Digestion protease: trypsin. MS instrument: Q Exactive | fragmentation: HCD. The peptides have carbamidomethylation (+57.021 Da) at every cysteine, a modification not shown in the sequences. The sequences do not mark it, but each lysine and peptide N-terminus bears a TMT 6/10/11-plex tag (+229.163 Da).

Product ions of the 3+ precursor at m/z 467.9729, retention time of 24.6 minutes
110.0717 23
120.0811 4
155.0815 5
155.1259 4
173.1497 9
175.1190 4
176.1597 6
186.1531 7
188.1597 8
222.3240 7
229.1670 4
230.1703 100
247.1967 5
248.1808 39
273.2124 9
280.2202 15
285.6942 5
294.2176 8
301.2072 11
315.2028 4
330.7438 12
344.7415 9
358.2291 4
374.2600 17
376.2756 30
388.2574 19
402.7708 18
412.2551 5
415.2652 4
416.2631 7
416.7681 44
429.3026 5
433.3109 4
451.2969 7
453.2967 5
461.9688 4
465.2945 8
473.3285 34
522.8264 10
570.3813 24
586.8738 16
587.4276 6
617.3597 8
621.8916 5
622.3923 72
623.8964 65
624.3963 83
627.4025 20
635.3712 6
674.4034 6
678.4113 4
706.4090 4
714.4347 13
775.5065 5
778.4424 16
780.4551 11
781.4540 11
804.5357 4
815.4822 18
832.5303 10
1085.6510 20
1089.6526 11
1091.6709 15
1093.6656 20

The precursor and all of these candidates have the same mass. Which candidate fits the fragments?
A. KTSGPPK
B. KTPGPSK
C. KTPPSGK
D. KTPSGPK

A = KTSGPPK. How many b and y ions match? 15 for A, 6 for B, 6 for C and 8 for D.

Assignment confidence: 99%
Fragment assignments: 230.1703 intact tag, 285.6942 y3++, 294.2176 b1++, 344.7415 b2++, 376.2756 y1, 388.2574 b3++, 416.7681 b4++, 461.9688 parent-H2O+++, 465.2945 b5++, 473.3285 y2, 570.3813 y3, 587.4276 b1, 627.4025 y4, 714.4347 y5, 775.5065 b3, 804.5357 a4, 815.4822 y6, 832.5303 b4